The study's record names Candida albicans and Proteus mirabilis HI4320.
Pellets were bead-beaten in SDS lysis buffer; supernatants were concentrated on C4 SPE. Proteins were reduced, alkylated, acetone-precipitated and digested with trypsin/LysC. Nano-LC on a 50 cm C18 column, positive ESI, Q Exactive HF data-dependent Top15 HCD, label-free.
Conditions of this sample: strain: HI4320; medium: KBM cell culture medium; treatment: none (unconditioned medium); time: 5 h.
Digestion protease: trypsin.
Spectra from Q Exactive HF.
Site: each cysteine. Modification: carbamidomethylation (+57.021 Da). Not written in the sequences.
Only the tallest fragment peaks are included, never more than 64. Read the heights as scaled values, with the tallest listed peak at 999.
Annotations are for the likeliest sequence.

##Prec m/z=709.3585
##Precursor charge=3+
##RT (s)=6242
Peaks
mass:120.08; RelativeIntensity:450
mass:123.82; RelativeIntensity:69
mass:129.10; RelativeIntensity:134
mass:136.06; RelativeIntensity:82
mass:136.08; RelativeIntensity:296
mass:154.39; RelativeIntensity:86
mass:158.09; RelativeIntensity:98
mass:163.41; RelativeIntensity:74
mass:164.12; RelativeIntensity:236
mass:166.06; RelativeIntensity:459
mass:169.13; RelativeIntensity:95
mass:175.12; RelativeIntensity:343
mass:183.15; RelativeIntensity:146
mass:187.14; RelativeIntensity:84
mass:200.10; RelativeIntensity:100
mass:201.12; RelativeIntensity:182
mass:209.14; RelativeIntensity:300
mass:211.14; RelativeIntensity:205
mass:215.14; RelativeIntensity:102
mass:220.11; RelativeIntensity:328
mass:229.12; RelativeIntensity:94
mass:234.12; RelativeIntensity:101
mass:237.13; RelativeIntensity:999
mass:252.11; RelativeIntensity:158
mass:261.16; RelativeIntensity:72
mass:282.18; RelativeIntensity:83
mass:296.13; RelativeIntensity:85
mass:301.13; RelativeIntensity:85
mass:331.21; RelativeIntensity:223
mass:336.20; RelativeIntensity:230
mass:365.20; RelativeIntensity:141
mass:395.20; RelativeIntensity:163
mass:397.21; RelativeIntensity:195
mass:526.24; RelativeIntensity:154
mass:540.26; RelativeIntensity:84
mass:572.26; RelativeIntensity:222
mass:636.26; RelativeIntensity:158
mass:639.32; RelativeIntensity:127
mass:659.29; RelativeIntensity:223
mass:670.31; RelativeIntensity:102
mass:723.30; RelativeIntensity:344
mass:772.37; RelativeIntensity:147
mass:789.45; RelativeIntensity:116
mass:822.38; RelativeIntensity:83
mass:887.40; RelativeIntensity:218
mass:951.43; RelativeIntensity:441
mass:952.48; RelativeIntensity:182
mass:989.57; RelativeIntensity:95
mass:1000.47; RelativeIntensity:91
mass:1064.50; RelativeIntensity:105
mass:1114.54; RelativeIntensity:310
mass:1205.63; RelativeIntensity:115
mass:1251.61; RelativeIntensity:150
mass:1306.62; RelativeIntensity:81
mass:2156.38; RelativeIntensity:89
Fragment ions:
175.12: y1 +R
331.21: y3 +GV
397.21: y7++
1114.54: y10 +YGT
1251.61: y11 +H
237.13: b2 +VH
336.20: b3 +V
234.12: b4++ +M
158.09: y1-NH3
209.14: a2
296.13: int SHA
120.08: imm F
136.08: imm Y
Matches:
- VHVMSHALHYGTSVFEGVR, 0.90
Molecular formula: C95H144N28O26S
Theoretical neutral mass: 2125.0527 Da
Error: +0.4 ppm
Explained intensity: 37%
Backbone bonds with an ion: 8 of 18
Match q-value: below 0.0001
Source protein: Branched-chain-amino-acid aminotransferase (ilvE, B4F1U2)
Organism: Proteus mirabilis
Observed mass: 2125.054 Da
Residues whose order the peaks leave open: V1-H2, S5-L8, Y10-T12, S13-E16, G17-V18